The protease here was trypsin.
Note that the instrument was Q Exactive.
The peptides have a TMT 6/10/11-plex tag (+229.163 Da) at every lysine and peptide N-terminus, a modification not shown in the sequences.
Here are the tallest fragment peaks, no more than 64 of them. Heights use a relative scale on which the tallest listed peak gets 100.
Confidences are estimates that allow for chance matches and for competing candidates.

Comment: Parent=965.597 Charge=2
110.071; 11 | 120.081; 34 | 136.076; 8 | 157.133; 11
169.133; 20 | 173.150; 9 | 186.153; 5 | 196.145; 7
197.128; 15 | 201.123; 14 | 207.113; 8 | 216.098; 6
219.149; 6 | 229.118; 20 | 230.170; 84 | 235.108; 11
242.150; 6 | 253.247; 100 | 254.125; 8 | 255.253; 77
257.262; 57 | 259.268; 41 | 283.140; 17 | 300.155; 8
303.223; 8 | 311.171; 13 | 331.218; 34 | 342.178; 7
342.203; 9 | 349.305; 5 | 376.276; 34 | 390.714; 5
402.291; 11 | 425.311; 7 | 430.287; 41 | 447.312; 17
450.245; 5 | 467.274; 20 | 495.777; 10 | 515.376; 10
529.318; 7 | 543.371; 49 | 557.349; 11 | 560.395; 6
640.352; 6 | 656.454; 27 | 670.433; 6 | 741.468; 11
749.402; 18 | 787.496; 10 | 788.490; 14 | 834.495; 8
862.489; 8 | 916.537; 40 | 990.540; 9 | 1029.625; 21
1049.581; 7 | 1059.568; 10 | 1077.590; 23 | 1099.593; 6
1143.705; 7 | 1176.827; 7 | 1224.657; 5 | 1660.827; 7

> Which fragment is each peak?
230.17 [cleaved tag], 303.22 [a1+], 331.22 [b1+], 342.18 [internal INN], 376.28 [y1+], 402.29 [a2+], 430.29 [b2+], 447.31 [y2+], 515.38 [a3+], 543.37 [b3+], 560.40 [y3+], 656.45 [b4+], 787.50 [b5+], 788.49 [y5+], 916.54 [b6+], 1029.63 [b7+]

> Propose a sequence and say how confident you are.
* TVLIMELINNIAK: confident

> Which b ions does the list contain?
b1, b2, b3, b4, b5, b6 and b7.